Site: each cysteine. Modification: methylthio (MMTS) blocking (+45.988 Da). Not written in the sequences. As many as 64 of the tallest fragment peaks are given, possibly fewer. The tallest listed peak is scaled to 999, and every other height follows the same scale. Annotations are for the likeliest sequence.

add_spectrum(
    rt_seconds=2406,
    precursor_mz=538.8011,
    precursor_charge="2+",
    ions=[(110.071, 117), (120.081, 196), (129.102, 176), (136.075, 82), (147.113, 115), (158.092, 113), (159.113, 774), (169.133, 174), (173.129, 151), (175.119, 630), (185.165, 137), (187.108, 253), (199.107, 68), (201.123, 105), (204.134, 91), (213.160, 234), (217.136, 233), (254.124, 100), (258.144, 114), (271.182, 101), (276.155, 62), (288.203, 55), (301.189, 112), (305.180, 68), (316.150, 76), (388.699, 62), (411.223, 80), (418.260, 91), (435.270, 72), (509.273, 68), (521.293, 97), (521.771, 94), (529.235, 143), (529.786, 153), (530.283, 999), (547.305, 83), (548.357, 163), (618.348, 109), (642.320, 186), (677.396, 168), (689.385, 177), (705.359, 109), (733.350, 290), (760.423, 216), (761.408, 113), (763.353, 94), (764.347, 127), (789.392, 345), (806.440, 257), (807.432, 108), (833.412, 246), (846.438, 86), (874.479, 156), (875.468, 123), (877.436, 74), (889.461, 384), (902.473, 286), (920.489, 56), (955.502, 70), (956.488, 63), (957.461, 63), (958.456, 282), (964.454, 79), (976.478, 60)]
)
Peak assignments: y(1) = 175.119, y(2) = 288.203, y(3) = 435.270, y(4) = 548.357, y(5) = 677.396, y(6) = 806.440, b(4) = 529.235, b(5) = 642.320, b(6) = 789.392, b(7) = 902.473, y(1)-NH3 = 158.092, b(2)-NH3 = 254.124, a(7) = 874.479, precursor-H2O^2+ = 529.786, precursor-NH3^2+ = 530.283, immonium F = 120.081
Matches:
1) NREELFLR (0.99)
PTMs: none | Calculated mass: 1075.5774 Da | Precursor mass error: +9.5 ppm | Explained intensity: 37% | Bond coverage: 6 of 7 | Source protein: Phospholipid-transporting ATPase (Atp11c, D3ZFC5) | Taxon: Rattus norvegicus | Measured neutral mass: 1075.588 Da

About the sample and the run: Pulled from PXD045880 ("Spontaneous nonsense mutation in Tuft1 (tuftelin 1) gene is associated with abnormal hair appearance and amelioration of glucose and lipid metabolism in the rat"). Source species: Rattus norvegicus. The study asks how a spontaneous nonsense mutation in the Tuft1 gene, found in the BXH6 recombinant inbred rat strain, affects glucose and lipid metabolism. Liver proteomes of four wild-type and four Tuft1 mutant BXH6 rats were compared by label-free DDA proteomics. Conditions of this sample: strain: BXH6 recombinant inbred; material: liver; genotype: wild type. Peptides were produced with trypsin as the protease. Mass spectrometer Orbitrap Exploris 480, fragmentation HCD.